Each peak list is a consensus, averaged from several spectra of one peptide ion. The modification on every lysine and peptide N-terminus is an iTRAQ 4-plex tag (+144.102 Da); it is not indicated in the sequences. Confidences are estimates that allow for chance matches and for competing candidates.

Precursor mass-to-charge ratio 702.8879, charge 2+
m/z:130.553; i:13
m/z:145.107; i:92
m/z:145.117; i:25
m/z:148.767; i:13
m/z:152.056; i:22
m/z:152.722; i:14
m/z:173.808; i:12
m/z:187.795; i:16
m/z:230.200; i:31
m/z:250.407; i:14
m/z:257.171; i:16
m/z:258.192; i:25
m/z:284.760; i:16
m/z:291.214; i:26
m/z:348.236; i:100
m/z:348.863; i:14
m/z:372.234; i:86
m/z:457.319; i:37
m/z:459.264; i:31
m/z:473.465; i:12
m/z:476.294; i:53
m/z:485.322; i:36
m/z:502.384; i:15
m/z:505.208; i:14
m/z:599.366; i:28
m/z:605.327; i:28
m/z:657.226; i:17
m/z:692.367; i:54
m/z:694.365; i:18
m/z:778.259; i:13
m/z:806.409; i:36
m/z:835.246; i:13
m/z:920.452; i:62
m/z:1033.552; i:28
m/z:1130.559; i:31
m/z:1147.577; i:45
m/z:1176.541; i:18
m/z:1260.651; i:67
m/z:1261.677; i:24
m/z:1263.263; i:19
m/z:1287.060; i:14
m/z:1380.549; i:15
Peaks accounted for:
y1	291.214
y2	348.236
y3	476.294
y4	605.327
y5	692.367
y6	806.409
y7	920.452
y9	1147.577
b1	258.192
b2	372.234
b3	485.322
b4	599.366
y3-NH3	459.264
y9-NH3	1130.559
a1	230.200
a3	457.319
parent-NH3++	694.365
cleaved tag	145.107
Top hit: ININNSEQGK
Chance of being right: 99%
Elemental formula: C53[13C]6H101N17[15N]2O20 | Calculated mass: 1403.7612 Da | Share of listed intensity explained: 65% | Order not shown by the fragments: none

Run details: In terms of species, the sample is from Plasmodium falciparum. Fragmentation = HCD.